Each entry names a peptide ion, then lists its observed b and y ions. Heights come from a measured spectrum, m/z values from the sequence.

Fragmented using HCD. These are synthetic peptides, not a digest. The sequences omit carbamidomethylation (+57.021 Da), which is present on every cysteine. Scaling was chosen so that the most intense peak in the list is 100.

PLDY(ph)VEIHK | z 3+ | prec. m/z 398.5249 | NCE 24
983.423; 14.0% "y7"
910.396; 4.0% "b7"
868.396; 12.0% "y6"
797.312; 20.0% "b6"
668.269; 30.0% "b5"
625.367; 13.0% "y5"
569.201; 92.0% "b4"
548.757; 100.0% "y8++"
526.298; 51.0% "y4"
524.231; 6.0% "b8++"
492.215; 76.0% "y7++"
434.702; 12.0% "y6++"
397.256; 33.0% "y3"
326.171; 31.0% "b3"
313.187; 2.0% "y5++"
284.172; 35.0% "y2"
263.653; 5.0% "y4++"
211.144; 9.0% "b2"
199.132; 13.0% "y3++"
147.113; 22.0% "y1"

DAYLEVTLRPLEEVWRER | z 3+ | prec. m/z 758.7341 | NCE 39
1213.632; 18.0% "y9"
1044.565; 9.0% "y16++"
963.034; 46.0% "y15++"
906.492; 62.0% "y14++"
874.453; 8.0% "y6"
841.970; 39.0% "y13++"
792.436; 32.0% "y12++"
745.410; 11.0% "y5"
741.912; 16.0% "y11++"
685.370; 12.0% "y10++"
646.342; 11.0% "y4"
607.320; 27.0% "y9++"
592.261; 5.0% "b5"
502.251; 5.0% "y7++"
463.219; 14.0% "b4"
460.263; 6.0% "y3"
437.730; 25.0% "y6++"
373.209; 22.0% "y5++"
350.135; 100.0% "b3"
304.162; 16.0% "y2"
187.071; 51.0% "b2"
175.119; 80.0% "y1"

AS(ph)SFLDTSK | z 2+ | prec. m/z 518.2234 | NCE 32
964.402; 3.0% "y8"
797.404; 19.0% "y7"
710.372; 55.0% "y6"
563.304; 100.0% "y5"
450.219; 67.0% "y4"
355.690; 13.0% "y6++"
335.193; 48.0% "y3"
239.043; 8.0% "b2"
234.145; 18.0% "y2"
147.113; 14.0% "y1"

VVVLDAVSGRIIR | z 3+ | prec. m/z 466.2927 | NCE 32
986.574; 1.0% "y9"
701.442; 1.0% "y6"
649.401; 15.0% "y12++"
599.867; 100.0% "y11++"
550.333; 34.0% "y10++"
493.791; 19.0% "y9++"
436.277; 26.0% "y8++"
400.759; 1.0% "y7++"
298.213; 2.0% "b3"
199.144; 18.0% "b2"
175.119; 7.0% "y1"

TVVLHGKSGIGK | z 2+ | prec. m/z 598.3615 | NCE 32
1049.610; 3.0% "b11"
995.600; 31.0% "y10"
992.589; 13.0% "b10"
896.531; 46.0% "y9"
879.505; 5.0% "b9"
822.483; 1.0% "b8"
783.447; 89.0% "y8"
735.451; 4.0% "b7"
646.388; 76.0% "y7"
607.356; 4.0% "b6"
589.367; 30.0% "y6"
550.335; 14.0% "b5"
547.838; 8.0% "y11++"
498.303; 77.0% "y10++"
461.272; 14.0% "y5"
448.769; 43.0% "y9++"
440.256; 2.0% "b9++"
413.276; 9.0% "b4"
392.227; 65.0% "y8++"
374.240; 7.0% "y4"
317.218; 4.0% "y3"
300.192; 76.0% "b3"
204.134; 34.0% "y2"
201.123; 100.0% "b2"
147.113; 15.0% "y1"

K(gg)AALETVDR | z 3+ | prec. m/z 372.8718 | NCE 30
732.389; 8.0% "y6"
627.346; 12.0% "b5"
619.305; 44.0% "y5"
498.303; 26.0% "b4"
490.262; 100.0% "y4"
389.214; 40.0% "y3"
385.219; 77.0% "b3"
314.182; 21.0% "b2"
290.146; 48.0% "y2"
175.119; 75.0% "y1"

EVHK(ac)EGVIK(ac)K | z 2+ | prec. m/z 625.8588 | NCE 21
1104.605; 10.0% "b9"
934.499; 7.0% "b8"
885.540; 29.0% "y7"
715.435; 17.0% "y6"
665.325; 7.0% "b5"
586.392; 17.0% "y5"
561.338; 20.0% "y9++"
552.806; 7.0% "b9++"
536.283; 8.0% "b4"
511.803; 100.0% "y8++"
430.302; 5.0% "y3"
366.177; 23.0% "b3"
317.218; 18.0% "y2"
147.113; 17.0% "y1"

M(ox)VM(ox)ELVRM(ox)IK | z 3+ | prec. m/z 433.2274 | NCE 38
904.528; 16.0% "y7"
775.486; 22.0% "y6"
662.402; 19.0% "y5"
563.333; 24.0% "y4"
526.286; 18.0% "y8++"
452.768; 35.0% "y7++"
407.232; 16.0% "y3"
394.146; 4.0% "b3"
388.247; 19.0% "y6++"
331.705; 16.0% "y5++"
260.197; 18.0% "y2"
247.111; 12.0% "b2"
147.113; 100.0% "y1"

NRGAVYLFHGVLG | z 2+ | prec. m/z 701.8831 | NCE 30
1058.553; 4.0% "b9"
921.494; 27.0% "b8"
905.488; 1.0% "y8"
774.426; 11.0% "b7"
664.367; 21.0% "b12++"
661.342; 4.0% "b6"
629.341; 2.0% "y6"
607.825; 59.0% "b11++"
558.291; 100.0% "b10++"
529.780; 24.0% "b9++"
498.278; 3.0% "b5"
482.272; 9.0% "y5"
461.251; 1.0% "b8++"
387.716; 2.0% "b7++"
271.151; 1.0% "b2"
189.123; 4.0% "y2"